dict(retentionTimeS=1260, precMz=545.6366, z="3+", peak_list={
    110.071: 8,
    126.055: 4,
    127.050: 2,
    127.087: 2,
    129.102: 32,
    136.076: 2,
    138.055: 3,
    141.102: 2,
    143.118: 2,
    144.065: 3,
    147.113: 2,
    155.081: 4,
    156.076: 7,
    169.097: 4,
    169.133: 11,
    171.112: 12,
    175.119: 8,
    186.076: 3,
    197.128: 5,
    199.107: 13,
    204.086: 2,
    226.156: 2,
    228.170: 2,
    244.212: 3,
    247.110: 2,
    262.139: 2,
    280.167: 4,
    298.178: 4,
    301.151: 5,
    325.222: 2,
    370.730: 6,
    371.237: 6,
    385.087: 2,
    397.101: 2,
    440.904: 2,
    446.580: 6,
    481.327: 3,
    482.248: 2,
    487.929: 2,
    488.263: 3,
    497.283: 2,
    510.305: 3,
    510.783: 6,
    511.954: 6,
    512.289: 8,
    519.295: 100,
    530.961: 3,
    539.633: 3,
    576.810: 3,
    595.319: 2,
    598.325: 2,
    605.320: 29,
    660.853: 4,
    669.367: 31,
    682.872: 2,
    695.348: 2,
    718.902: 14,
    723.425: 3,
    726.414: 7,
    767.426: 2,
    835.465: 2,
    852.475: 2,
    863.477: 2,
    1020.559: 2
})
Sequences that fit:
* TPVKGDPAENVRPVR (almost certain, 99%)
Mods: none
Elemental formula: C70H119N23O22
Calculated monoisotopic mass: 1633.8900 Da
Intensity explained: 71%
Source protein: Dormancy-associated protein 2-like isoform X1 (LOC103515838, A0A1S3DC73)
Organism: Diaphorina citri
Measured neutral mass: 1633.888 Da
Order not shown by the fragments: P7-E9, N10-R12, P13-V14
Marked peaks: {"y1": 175.119, "y3": 371.237, "y6^2+": 370.730, "y9^2+": 519.295, "y10^2+": 576.810, "y11^2+": 605.320, "y12^2+": 669.367, "y12^3+": 446.580, "y13^2+": 718.902, "y14^2+": 767.426, "y14^3+": 511.954, "b2": 199.107, "b3": 298.178, "b6": 598.325, "y6-NH3": 723.425, "y7-NH3": 852.475, "y9-NH3": 1020.559, "y9-NH3^2+": 510.783, "y12-NH3^2+": 660.853, "b3-H2O": 280.167, "a2": 171.112, "precursor-H2O^3+": 539.633, "int. PA-CO": 141.102, "int. PA": 169.097, "int. PV-CO": 169.133, "int. PV": 197.128, "int. VK": 228.170, "int. KGD": 301.151, "int. PVK": 325.222, "y14^3+ 13C": 512.289}

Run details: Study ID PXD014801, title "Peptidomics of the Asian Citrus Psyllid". In terms of species, the sample is from Diaphorina citri. The study develops methods to extract endogenous peptides from the Asian citrus psyllid, the insect vector of the bacteria causing Huanglongbing, and describes its native peptidome with a focus on candidate neuropeptides. Phenol, chloroform/methanol and TCA/acetone extraction methods were compared. Digestion: none; peptides measured without protease treatment. Acquisition instrument: Orbitrap Fusion Lumos.